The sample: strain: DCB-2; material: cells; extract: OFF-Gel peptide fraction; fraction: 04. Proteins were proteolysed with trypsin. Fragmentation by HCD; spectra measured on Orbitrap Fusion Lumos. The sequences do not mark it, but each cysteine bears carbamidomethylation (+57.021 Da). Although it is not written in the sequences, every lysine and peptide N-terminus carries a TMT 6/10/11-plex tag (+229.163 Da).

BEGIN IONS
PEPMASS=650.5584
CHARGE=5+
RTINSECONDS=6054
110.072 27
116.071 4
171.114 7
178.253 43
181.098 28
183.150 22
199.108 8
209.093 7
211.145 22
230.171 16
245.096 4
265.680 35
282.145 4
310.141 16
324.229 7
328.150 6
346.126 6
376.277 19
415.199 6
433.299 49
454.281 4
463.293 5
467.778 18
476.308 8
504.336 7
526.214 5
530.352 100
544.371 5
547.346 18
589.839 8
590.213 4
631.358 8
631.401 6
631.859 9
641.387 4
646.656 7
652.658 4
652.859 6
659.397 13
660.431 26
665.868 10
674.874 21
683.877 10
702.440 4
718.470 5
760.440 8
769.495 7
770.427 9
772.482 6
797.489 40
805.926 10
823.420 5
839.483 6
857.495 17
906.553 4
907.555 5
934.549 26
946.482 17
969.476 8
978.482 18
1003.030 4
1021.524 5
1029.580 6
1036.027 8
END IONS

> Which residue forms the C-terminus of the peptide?
Lysine (K)

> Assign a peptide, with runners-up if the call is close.
FVAIHHPFTSPM[+15.9949]TEDLPLLPTEPGK [99%]

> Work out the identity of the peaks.
y1 (376.28), y2 (433.30), y3 (530.35), y3++ (265.68), y4 (659.40), y5 (760.44), y6 (857.50), b2 (476.31), b3 (547.35), b4 (660.43), b5 (797.49), b6 (934.55), b6++ (467.78), b8++ (589.84), b10++ (683.88), b12++ (805.93), b15++ (978.48), b15+++ (652.66), y4-H2O (641.39), y6-H2O (839.48), b9-H2O++ (631.36), b10-H2O++ (674.87), b15-H2O++ (969.48), a5 (769.50), a6 (906.55), internal VA (171.11), internal PT-H2O (181.10), internal LP-CO (183.15), internal PT (199.11), internal LP (211.15), internal PM[+15.9949] (245.10), internal PTE-H2O (310.14), internal LPL (324.23), internal PTE (328.15), internal TED (346.13), internal PM[+15.9949]TED (590.21), H immonium (110.07), cleaved tag (230.17), b9-H2O++ isotope (631.86), a6 isotope (907.56)